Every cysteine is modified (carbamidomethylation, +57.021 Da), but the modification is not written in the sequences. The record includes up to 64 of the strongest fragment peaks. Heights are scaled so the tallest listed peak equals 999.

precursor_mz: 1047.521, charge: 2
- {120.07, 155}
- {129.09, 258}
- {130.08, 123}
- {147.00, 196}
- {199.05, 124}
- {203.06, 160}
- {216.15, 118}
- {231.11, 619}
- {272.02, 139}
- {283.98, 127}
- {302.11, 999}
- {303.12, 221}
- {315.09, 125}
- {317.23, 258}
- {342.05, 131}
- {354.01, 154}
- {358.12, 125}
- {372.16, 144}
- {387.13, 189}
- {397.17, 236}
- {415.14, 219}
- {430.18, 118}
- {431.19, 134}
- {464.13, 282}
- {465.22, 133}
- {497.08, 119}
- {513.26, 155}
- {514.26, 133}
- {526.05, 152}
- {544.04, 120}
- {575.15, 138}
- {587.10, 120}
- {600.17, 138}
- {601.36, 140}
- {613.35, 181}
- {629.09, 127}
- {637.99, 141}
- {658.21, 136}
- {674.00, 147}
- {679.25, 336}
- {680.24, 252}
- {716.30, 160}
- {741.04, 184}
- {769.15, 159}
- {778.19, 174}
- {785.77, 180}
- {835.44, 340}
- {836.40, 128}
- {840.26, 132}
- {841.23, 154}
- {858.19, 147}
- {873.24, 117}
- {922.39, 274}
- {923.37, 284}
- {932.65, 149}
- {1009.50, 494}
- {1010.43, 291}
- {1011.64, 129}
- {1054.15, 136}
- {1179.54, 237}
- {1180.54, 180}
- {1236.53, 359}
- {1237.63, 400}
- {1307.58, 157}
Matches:
  TEALEN[Deamidated]GAAGGLSSGVSQFGLK: 0.90
Modifications: deamidation on N6 | Formula: C89H144N24O34 | Monoisotopic mass: 2093.0277 Da | Explained intensity: 61% | Bond coverage: 16 of 21 | Protein: Brahma associated protein 155 kDa (mor, Q9VF03) | Order not shown by the fragments: T1-E2, N6-G7, G11-L12, S17-Q18, G20-L21
Fragment annotation:
120.07 → imm F
129.09 → y1-18
147.00 → y1
203.06 → a2
231.11 → b2
283.98 → b3-18
302.11 → b3
317.23 → y3
387.13 → a4
397.17 → b4-18
415.14 → b4
464.13 → y4
526.05 → b5-18
544.04 → b5
575.15 → y5-17
679.25 → y6
716.30 → b7
769.15 → b8-18
778.19 → y7
835.44 → y8
836.40 → y8 iso1
840.26 → b9-18
841.23 → b9-17
858.19 → b9
922.39 → y9
932.65 → y20^2
1009.50 → y10
1010.43 → y10 iso1
1179.54 → y12
1180.54 → y12 iso1
1236.53 → y13
1307.58 → y14

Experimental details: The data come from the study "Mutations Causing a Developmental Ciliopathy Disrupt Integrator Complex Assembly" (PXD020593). Species listed for the study: Drosophila melanogaster and Homo sapiens. Proteins were cut into peptides with trypsin. Source instrument: Orbitrap Fusion. MS2 resolution: low (0.5 m/z tolerance).